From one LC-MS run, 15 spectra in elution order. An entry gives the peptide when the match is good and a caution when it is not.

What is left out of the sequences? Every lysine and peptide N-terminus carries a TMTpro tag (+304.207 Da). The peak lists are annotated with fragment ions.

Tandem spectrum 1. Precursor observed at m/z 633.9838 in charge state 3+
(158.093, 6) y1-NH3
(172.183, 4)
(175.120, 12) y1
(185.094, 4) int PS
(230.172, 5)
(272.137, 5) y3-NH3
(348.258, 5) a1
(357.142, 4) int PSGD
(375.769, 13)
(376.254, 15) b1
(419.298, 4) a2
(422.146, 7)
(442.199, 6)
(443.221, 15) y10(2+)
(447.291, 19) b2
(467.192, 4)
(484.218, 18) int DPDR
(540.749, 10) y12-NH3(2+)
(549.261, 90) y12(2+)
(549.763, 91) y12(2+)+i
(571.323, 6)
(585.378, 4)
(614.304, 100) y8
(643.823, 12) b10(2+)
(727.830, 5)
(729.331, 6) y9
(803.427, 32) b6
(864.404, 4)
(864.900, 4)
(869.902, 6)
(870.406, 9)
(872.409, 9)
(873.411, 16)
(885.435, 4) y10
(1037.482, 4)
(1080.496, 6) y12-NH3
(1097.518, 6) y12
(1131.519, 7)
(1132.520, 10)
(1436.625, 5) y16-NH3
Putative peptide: AAPSGDPDRDPGGGGGGR
Match probability: 90%
Modifications: only the fixed ones | Molecular formula: C70[13C]7H123N25[15N]2O29 | Precursor mass error: +7.4 ppm | Bonds covered: 7 of 17 | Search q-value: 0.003 | Protein match: Neuroligin 4-like (Nlgn4l, B0F2B4) | Neutral mass: 1898.930 Da | Order taken from the database: P3-D6, P7-D8, P11-G17

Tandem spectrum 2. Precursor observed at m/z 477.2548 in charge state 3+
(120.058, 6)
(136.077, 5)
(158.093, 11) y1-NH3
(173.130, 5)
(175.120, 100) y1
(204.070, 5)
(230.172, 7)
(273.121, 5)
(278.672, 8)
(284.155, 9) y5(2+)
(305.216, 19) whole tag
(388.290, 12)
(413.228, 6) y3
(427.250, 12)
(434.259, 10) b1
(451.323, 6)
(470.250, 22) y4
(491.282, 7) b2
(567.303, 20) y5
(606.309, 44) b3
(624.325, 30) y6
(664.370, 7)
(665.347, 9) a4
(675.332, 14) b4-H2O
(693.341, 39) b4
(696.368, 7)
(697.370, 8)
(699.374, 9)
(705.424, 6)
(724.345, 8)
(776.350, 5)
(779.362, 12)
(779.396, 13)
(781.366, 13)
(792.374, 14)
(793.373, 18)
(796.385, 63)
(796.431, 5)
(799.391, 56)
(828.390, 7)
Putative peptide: EGDSLGPGTHR
Match probability: 99%
Modifications: only the fixed ones | Molecular formula: C53[13C]7H97N17[15N]2O21 | Precursor mass error: +10.0 ppm | Bonds covered: 9 of 10 | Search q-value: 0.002 | Protein match: ubiquitinyl hydrolase 1 (Usp35, M0QWN7) | Neutral mass: 1428.743 Da | Order taken from the database: T9-H10

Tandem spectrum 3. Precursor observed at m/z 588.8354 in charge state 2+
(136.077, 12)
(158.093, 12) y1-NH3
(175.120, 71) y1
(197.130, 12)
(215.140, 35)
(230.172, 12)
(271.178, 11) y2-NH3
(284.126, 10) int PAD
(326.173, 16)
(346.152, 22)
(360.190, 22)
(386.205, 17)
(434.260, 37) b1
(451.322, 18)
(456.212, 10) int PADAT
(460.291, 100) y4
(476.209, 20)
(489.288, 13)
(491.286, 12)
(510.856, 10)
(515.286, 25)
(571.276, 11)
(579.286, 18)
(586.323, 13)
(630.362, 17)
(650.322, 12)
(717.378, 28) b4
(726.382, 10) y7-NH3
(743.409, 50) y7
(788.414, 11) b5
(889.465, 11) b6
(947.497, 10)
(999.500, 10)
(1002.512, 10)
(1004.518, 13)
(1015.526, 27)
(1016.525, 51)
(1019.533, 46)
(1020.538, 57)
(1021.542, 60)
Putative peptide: EPADATIR
Match probability: 98%
Modifications: only the fixed ones | Molecular formula: C44[13C]7H86N12[15N]2O17 | Precursor mass error: +7.8 ppm | Bonds covered: 5 of 7 | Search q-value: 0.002 | Neutral mass: 1175.656 Da | Order taken from the database: P2-D4

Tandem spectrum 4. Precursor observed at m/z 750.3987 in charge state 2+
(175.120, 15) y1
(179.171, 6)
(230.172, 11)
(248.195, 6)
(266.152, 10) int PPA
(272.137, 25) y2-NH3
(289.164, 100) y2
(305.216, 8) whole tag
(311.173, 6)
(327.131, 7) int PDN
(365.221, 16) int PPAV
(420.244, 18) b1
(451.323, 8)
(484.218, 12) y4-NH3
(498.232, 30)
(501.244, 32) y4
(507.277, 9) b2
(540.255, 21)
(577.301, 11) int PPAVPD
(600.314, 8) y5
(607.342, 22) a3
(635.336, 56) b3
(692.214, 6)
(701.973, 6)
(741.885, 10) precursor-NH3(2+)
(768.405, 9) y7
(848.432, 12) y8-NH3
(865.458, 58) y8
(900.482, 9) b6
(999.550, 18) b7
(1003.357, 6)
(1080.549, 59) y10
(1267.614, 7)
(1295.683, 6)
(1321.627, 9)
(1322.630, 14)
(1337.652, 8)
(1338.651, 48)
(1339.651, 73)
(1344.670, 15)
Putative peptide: DSQPPAVPDNR
Match probability: 99%
Modifications: only the fixed ones | Molecular formula: C57[13C]7H103N17[15N]2O22 | Precursor mass error: +8.5 ppm | Bonds covered: 8 of 10 | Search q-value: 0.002 | Protein match: Pericentriolar material 1 protein (Pcm1, Q9R0L6) | Neutral mass: 1498.783 Da | Order taken from the database: P5-A6, P8-D9

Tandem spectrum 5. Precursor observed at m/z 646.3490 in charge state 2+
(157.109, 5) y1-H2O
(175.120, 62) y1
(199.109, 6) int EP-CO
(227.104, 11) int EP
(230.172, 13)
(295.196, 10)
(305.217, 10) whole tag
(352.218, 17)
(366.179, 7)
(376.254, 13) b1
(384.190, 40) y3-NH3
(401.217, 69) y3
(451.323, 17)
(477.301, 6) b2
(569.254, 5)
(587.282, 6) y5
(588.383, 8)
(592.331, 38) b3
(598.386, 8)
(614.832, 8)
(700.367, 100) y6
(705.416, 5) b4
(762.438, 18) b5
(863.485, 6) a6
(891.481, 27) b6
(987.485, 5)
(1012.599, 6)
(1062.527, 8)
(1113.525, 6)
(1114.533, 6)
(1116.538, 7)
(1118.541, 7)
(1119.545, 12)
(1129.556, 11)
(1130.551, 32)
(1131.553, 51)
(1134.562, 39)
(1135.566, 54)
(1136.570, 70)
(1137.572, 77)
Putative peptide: ATDLGEPER
Match probability: 99%
Modifications: only the fixed ones | Molecular formula: C48[13C]7H91N13[15N]2O20 | Precursor mass error: +7.3 ppm | Bonds covered: 7 of 8 | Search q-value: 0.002 | Protein match: TSC22 domain family protein 1 (Tsc22d1, P62500) | Neutral mass: 1290.683 Da | Order taken from the database: P7-E8

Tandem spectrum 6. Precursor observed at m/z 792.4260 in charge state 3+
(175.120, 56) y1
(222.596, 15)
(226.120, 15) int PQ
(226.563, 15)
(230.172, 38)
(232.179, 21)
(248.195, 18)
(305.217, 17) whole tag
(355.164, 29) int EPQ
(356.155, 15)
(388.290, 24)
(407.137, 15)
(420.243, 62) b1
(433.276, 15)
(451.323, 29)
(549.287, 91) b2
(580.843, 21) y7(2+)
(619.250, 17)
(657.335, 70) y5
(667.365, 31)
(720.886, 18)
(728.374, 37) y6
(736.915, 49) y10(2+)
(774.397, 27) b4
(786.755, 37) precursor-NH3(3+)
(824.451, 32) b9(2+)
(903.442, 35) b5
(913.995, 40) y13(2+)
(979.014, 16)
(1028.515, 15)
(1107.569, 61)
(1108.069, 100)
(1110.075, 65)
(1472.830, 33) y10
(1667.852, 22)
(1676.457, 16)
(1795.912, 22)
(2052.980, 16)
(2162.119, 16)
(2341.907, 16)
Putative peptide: DEPQEPTNKAPEQQR
Match probability: 99%
Modifications: only the fixed ones | Molecular formula: C88[13C]14H165N25[15N]4O35 | Precursor mass error: +7.9 ppm | Bonds covered: 8 of 14 | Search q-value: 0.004 | Protein match: Nucleoprotein TPR (Tpr, F6ZDS4) | Neutral mass: 2374.256 Da | Order taken from the database: P3-Q4, P6-N8, P11-Q14

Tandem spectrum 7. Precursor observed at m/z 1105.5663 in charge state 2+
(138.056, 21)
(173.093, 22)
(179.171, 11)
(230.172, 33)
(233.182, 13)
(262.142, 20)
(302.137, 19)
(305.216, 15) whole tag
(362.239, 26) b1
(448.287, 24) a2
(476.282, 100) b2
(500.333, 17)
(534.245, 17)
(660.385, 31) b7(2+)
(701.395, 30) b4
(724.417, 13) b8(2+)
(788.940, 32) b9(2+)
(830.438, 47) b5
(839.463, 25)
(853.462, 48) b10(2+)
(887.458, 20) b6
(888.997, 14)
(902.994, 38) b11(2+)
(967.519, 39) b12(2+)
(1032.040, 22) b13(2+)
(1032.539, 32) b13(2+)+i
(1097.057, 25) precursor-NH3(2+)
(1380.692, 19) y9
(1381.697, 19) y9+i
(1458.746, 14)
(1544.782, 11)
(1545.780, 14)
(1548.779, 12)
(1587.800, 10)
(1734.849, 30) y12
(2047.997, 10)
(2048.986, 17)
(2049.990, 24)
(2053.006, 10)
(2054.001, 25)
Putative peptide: GNPQEGKQEEVEEE
Match probability: 99%
Modifications: only the fixed ones | Molecular formula: C80[13C]14H150N20[15N]4O36 | Precursor mass error: +8.4 ppm | Bonds covered: 12 of 13 | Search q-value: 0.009 | Protein match: Choline transporter-like protein (Slc44a2, A0A1L1SU40) | Neutral mass: 2209.118 Da | Order taken from the database: P3-Q4

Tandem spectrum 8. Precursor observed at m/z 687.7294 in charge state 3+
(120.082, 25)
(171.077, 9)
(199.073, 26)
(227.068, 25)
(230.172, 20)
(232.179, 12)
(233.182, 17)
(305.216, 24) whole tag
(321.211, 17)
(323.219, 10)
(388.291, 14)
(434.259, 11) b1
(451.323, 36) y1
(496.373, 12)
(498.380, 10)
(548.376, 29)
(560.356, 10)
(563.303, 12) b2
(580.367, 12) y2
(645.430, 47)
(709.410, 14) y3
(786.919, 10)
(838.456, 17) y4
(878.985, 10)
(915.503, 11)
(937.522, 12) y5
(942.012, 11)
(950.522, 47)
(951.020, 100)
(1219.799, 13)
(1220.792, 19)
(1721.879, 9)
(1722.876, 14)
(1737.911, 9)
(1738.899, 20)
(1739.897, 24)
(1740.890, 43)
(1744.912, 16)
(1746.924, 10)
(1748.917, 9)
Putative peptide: EEEKVEEEK
Match probability: 90%
Modifications: only the fixed ones | Molecular formula: C71[13C]21H152N14[15N]6O31 | Precursor mass error: +9.9 ppm | Bonds covered: 7 of 8 | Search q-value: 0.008 | Protein match: Neurofilament medium polypeptide (Nefm, P08553) | Neutral mass: 2060.166 Da | Order taken from the database: E3-K4

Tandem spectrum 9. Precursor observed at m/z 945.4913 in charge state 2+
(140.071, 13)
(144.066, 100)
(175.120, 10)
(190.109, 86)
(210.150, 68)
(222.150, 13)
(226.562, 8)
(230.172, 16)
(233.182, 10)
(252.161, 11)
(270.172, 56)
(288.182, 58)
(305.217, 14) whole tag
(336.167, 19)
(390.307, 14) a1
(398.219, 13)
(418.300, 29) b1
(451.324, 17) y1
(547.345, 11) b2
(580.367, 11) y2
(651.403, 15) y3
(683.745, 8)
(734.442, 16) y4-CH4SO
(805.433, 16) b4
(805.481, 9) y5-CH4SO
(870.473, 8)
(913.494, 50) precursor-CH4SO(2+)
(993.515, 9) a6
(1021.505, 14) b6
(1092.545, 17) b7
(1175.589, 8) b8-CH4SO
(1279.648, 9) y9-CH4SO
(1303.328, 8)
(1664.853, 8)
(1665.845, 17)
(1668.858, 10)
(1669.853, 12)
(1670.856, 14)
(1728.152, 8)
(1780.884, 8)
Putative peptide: IEEESEAM(+15.99)AEK
Match probability: 99%
Modifications: oxidation on M8 | Molecular formula: C67[13C]14H134N14[15N]4O30S | Precursor mass error: +5.0 ppm | Bonds covered: 8 of 10 | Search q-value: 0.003 | Protein match: Vacuolar protein sorting-associated protein 37C (Vps37c, Q8R105) | Neutral mass: 1888.968 Da | Order taken from the database: S5-E6

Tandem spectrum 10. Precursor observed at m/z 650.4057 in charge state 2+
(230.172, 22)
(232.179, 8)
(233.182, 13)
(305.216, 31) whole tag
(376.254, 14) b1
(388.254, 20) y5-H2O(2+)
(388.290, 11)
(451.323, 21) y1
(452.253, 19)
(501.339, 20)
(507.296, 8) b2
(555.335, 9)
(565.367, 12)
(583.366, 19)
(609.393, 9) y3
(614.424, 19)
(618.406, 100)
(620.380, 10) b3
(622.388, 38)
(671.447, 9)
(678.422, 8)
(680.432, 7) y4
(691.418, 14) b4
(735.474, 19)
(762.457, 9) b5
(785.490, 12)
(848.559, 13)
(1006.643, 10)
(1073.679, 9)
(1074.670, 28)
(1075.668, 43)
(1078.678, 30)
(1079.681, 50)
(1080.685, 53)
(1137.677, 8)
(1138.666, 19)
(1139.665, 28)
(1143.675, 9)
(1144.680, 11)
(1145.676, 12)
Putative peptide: AMLAASK
Match probability: 90%
Modifications: only the fixed ones | Molecular formula: C45[13C]14H104N10[15N]4O15S | Precursor mass error: +7.0 ppm | Bonds covered: 6 of 6 | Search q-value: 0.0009 | Protein match: Splicing factor, suppressor of white-apricot homolog (Sfswap, Q3USH5) | Neutral mass: 1298.797 Da | Order taken from the database: none

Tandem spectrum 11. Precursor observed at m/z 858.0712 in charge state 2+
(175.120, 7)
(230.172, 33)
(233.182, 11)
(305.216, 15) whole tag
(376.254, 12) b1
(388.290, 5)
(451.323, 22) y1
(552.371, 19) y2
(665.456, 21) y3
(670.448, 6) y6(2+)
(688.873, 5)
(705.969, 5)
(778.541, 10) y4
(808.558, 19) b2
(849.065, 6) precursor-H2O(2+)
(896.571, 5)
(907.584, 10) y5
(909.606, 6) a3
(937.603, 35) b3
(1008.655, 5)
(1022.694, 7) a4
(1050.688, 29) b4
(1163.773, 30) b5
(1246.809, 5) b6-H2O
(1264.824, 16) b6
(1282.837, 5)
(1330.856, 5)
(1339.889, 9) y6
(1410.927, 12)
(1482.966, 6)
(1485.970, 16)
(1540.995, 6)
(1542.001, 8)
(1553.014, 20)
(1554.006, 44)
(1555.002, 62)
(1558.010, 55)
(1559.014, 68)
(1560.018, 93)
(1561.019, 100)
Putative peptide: AKEILTK
Match probability: 75%
Lower-ranked matches: AKELLTK (prob. 20%)
The I/L forms fit the peaks equally well.
Neutral mass: 1714.128 Da

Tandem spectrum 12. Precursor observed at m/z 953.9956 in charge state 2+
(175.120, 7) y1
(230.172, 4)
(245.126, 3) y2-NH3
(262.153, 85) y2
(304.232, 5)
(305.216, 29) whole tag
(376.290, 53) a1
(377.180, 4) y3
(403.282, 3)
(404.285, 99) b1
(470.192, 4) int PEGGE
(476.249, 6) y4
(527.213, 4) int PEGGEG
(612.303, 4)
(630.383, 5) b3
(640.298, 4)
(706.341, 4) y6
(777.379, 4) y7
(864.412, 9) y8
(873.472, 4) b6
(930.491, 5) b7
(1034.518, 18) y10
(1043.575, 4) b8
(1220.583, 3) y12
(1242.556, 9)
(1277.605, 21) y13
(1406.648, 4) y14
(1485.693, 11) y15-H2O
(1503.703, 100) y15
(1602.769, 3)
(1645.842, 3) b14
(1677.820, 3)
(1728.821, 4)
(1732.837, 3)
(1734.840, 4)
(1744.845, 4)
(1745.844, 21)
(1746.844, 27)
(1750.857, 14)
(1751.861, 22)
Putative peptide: VPEGGEGISATEVDSR
Match probability: 99%
Modifications: only the fixed ones | Molecular formula: C73[13C]7H132N20[15N]2O31 | Precursor mass error: +8.5 ppm | Bonds covered: 13 of 15 | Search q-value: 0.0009 | Protein match: Microtubule-actin cross-linking factor 1, isoforms 1/2/3/4 (Macf1, Q9QXZ0) | Neutral mass: 1905.977 Da | Order taken from the database: G5-E6, T11-E12

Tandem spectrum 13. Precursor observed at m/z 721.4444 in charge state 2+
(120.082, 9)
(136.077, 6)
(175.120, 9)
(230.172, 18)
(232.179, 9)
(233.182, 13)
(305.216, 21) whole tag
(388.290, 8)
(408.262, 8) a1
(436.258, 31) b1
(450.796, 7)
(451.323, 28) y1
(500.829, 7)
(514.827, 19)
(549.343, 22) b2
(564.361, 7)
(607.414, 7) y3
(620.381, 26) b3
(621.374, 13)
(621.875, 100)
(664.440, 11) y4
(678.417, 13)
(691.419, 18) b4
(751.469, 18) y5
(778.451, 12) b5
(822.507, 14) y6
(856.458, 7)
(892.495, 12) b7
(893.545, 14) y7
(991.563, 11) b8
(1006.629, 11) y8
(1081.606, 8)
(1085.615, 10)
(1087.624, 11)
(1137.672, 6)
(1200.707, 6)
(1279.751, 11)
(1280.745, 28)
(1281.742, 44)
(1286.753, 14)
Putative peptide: MLAASGGVK
Match probability: 99%
Modifications: only the fixed ones | Molecular formula: C51[13C]14H114N12[15N]4O17S | Precursor mass error: +8.5 ppm | Bonds covered: 8 of 8 | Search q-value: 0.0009 | Protein match: Serine/threonine-protein kinase TBK1 (Tbk1, Q9WUN2) | Neutral mass: 1440.874 Da | Order taken from the database: none

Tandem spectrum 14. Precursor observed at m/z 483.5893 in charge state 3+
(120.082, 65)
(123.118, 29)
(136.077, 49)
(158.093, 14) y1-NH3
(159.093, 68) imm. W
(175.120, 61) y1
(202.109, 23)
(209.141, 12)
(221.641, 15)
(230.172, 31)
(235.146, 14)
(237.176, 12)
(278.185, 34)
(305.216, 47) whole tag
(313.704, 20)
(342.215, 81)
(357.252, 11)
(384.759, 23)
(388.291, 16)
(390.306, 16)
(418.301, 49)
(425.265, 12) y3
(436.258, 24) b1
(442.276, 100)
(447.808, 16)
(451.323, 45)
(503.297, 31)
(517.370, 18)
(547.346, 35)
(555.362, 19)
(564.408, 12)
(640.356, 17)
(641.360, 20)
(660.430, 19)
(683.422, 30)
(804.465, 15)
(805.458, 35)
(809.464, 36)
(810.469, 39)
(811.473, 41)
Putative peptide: MWSWEHIR
Match probability: 90%
Modifications: only the fixed ones | Molecular formula: C61[13C]7H98N16[15N]2O15S | Precursor mass error: +7.3 ppm | Bonds covered: 3 of 7 | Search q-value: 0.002 | Protein match: Intermembrane lipid transfer protein VPS13A (Vps13a, Q5H8C4) | Neutral mass: 1447.746 Da | Order taken from the database: W2-E5, H6-I7

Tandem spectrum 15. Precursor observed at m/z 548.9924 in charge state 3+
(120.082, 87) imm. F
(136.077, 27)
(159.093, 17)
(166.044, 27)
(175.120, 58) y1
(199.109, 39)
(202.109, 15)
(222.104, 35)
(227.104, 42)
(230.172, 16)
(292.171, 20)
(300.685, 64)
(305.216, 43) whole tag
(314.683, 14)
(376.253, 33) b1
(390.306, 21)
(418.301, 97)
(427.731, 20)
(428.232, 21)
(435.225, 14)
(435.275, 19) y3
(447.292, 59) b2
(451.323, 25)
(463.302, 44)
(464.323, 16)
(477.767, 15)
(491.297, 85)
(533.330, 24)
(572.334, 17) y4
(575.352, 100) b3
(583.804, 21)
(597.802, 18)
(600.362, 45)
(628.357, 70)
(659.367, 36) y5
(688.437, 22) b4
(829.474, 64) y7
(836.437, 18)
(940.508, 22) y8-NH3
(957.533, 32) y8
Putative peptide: AAQLQGLSHFLR
Match probability: 99%
Modifications: only the fixed ones | Molecular formula: C68[13C]7H122N20[15N]2O19 | Precursor mass error: +7.4 ppm | Bonds covered: 9 of 11 | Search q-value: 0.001 | Protein match: Aldehyde dehydrogenase family 3 member B1 (Aldh3b1, Q80VQ0) | Neutral mass: 1643.955 Da | Order taken from the database: G6-L7, F10-L11

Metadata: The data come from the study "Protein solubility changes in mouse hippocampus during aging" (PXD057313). Taxon: Mus musculus. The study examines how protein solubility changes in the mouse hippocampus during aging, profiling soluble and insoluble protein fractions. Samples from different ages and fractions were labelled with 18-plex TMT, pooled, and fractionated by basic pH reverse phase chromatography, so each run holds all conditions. The protease here was trypsin. Note that the data were acquired on Orbitrap Exploris 480 with HCD fragmentation.